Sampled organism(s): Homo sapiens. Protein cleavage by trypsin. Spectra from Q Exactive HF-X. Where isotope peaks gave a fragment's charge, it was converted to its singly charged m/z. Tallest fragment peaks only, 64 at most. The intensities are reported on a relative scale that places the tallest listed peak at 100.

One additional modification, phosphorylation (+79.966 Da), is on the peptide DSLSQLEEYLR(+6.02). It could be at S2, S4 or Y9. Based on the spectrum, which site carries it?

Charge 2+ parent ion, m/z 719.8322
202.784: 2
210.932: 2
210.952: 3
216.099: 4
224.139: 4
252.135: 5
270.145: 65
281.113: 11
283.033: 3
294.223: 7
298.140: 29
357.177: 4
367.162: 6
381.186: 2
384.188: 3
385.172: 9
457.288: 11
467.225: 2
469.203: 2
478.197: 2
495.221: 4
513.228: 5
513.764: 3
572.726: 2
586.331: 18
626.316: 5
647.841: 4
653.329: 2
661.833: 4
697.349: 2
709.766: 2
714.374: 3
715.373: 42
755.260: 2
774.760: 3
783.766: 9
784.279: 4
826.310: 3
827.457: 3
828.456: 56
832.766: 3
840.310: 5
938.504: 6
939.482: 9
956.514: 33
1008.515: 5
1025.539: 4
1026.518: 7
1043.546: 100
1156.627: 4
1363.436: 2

The modification must be on S2, not on S4, to fit b2 at 283.033, y8 at 1043.546 and y9 at 1156.627. Looking at y5 at 715.373, y6 at 828.456 and y8 at 1043.546, the match is with S2, not with Y9. Site: S2. Peptide: DS(+79.97)LSQLEEYLR(+6.02).

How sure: 99%
Marked peaks: y8 = 1043.546, y6 = 828.456, y5 = 715.373, y7 = 956.514, b3-H3PO4 = 298.140, y4 = 586.331, y3 = 457.288, y7-NH3 = 939.482, b4-H3PO4 = 385.172, y8-NH3 = 1026.518, y2 = 294.223, y7-H2O = 938.504, b6-H3PO4 = 626.316, b5-H3PO4 = 513.228, internal SQ = 216.099, y9 = 1156.627, y8-H2O = 1025.539, y8-NH3^2 = 513.764, b2 = 283.033